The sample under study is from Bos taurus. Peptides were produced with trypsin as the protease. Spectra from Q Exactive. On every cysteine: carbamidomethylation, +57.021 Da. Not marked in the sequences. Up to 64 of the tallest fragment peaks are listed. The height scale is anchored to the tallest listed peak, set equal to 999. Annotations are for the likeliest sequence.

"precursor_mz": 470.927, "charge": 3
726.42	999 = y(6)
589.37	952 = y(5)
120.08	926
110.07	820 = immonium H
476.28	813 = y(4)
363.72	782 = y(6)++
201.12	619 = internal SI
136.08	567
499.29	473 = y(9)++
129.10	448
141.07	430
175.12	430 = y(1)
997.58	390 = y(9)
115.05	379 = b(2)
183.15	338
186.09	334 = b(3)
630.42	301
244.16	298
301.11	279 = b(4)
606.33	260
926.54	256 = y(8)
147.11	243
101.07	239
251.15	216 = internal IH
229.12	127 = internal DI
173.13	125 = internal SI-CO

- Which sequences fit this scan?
  GGADIASIHLVTTR
Match confidence: 0.99

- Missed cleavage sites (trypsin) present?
  There are none.

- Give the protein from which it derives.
  Thyroglobulin (TG, P01267), residues 2388 to 2401.

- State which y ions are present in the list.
  y1, y4, y5, y6, y8 and y9.